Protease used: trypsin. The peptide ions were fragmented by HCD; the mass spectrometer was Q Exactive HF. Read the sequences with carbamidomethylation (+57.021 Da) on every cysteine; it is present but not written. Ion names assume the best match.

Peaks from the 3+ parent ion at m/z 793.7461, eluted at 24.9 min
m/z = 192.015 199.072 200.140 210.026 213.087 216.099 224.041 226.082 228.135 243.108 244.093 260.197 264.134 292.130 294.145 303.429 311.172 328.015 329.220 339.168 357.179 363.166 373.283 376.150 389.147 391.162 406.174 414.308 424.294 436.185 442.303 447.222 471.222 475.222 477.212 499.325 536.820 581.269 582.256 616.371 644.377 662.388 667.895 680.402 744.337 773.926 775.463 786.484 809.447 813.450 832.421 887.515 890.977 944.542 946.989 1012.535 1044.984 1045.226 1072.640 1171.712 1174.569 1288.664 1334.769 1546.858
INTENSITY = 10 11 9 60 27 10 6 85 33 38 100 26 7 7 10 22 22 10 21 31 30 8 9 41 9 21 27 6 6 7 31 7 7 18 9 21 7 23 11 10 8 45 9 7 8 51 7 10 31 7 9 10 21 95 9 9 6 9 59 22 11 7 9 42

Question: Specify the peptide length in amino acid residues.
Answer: Peptide length = 21 residues.

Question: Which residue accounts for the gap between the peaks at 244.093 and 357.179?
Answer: A difference of 113.086 is observed; it matches leucine or isoleucine (L/I), residue mass 113.084.

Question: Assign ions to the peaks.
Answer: 260.197: y2 | 373.283: y3 | 616.371: y5 | 786.484: y7 | 887.515: y8 | 944.542: y9 | 1072.640: y10 | 536.820: y10^2+ | 1171.712: y11 | 1334.769: y12 | 667.895: y12^2+ | 1546.858: y14 | 773.926: y14^2+ | 809.447: y15^2+ | 890.977: y16^2+ | 244.093: b2 | 357.179: b3 | 471.222: b4 | 226.082: b2-H2O | 339.168: b3-H2O | 581.269: b5-H2O | 582.256: b5-NH3 | 744.337: b6-H2O | 216.099: a2 | 200.140: int. NL-CO | 213.087: int. PD | 228.135: int. NL | 243.108: int. NQ | 264.134: int. QY-CO | 292.130: int. QY | 363.166: int. QYA | 376.150: int. PDY | 406.174: int. NQY | 475.222: int. PDYV | 477.212: int. NQYA

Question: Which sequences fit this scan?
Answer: ENLNQYAPDYVKGTAVNELIK (prob. 0.99)

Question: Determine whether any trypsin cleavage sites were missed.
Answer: Yes, 1: after K12.

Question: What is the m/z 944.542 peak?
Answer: Ion: y9. m/z: 944.542. Corresponds to the last 9 residues (GTAVNELIK), charge 1+.